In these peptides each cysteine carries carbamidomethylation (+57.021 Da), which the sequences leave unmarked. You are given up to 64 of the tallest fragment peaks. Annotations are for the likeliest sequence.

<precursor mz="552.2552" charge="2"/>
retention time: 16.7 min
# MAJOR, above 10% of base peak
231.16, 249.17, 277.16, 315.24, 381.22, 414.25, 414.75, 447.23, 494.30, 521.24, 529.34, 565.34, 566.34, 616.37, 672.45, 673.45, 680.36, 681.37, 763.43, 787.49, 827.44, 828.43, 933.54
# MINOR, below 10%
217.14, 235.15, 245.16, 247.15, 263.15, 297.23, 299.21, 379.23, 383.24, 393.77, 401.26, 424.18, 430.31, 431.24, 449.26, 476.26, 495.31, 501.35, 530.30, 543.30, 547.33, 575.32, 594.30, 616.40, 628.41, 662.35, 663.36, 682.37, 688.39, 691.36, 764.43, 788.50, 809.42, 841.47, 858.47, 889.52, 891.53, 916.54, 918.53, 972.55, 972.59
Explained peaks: y3 381.22, y4 494.30, y5 565.34, y6 680.36, y7 827.44, y7^2 414.25, b2 277.16, b3 424.18, y2-NH3 217.14, y4-H2O 476.26, y5-H2O 547.33, y6-H2O 662.35, y7-H2O 809.42, b4-H2O 521.24, a2 249.17, precursor-H2O^2 543.30, y4 isotope 495.31, y6 isotope 681.37, y7 isotope 828.43
Best hit: EFFDAIM(ox)SK (confidence 99%)
PTMs: oxidation on M7
Chemical formula: C50H74N10O16S
Calculated monoisotopic mass: 1102.5005 Da
Error: -4.2 ppm
Matched intensity: 52%
Backbone bonds with an ion: 5 of 8
From protein: Intermembrane lipid transfer protein VPS13 (VPS13, Q07878)
Residues: 1521-1529
Species: Saccharomyces cerevisiae
Neutral mass: 1102.496 Da

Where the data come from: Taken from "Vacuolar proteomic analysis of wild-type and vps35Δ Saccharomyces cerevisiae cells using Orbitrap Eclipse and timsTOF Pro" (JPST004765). The sample comes from Saccharomyces cerevisiae. The sample: strain: BY4741; material: isolated vacuoles; genotype: vps35 deletion; time: stationary phase. The enzyme used for digestion was trypsin. Fragments were measured at unit resolution, so match them within 0.5 m/z.